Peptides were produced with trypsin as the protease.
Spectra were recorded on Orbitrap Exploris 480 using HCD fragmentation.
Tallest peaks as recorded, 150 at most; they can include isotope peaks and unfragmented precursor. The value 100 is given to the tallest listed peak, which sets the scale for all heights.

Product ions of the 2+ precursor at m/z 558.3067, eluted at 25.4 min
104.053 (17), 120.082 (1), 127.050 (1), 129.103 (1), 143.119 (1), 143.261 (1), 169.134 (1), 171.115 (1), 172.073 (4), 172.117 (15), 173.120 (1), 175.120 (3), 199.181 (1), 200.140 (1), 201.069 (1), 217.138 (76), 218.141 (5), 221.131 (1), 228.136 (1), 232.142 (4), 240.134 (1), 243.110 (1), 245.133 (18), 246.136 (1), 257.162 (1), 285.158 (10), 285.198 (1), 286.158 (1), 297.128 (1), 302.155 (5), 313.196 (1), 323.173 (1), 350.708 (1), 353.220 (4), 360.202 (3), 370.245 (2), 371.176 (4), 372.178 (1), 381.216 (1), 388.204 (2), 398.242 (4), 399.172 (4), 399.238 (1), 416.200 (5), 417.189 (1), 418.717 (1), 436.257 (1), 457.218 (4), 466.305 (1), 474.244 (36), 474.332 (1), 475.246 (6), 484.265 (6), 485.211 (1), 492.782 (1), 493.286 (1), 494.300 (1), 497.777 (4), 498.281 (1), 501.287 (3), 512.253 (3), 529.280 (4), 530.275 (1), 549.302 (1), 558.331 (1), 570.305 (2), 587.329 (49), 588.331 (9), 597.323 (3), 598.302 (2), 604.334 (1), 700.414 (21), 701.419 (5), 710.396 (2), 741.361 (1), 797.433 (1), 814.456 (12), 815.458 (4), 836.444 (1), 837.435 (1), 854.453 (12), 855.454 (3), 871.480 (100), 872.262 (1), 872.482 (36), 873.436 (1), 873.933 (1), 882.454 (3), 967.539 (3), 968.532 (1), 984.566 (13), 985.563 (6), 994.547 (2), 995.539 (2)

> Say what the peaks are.
* 175.120 = y1
* 232.142 = y2
* 360.202 = y3
* 474.244 = y4
* 587.329 = y5
* 700.414 = y6
* 350.708 = y6(2+)
* 814.456 = y7
* 871.480 = y8
* 984.566 = y9
* 492.782 = y9(2+)
* 245.133 = b2
* 302.155 = b3
* 416.200 = b4
* 529.280 = b5
* 457.218 = y4-NH3
* 570.305 = y5-NH3
* 797.433 = y7-NH3
* 854.453 = y8-NH3
* 967.539 = y9-NH3
* 399.172 = b4-NH3
* 512.253 = b5-NH3
* 217.138 = a2
* 388.204 = a4
* 501.287 = a5
* 549.302 = parent-H2O(2+)
* 143.119 = internal LG-CO
* 171.115 = internal LG
* 172.073 = internal GN
* 200.140 = internal NL-CO
* 228.136 = internal NL
* 243.110 = internal NQ
* 285.158 = internal LGN
* 398.242 = internal LGNL
* 104.053 = M immonium
* 218.141 = a2 M+1
* 246.136 = b2 M+1
* 286.158 = internal LGN M+1
* 475.246 = y4 M+1
* 493.286 = y9(2+) M+1
* 588.331 = y5 M+1
* 701.419 = y6 M+1
* 815.458 = y7 M+1
* 855.454 = y8-NH3 M+1
* 872.482 = y8 M+1
* 985.563 = y9 M+1

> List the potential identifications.
MLGNLINQGR
Confidence: 0.99

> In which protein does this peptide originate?
NADH-quinone oxidoreductase subunit B (C3Y92_19025, A0A4P6HUP2, Solidesulfovibrio carbinolicus), residues 1 to 10.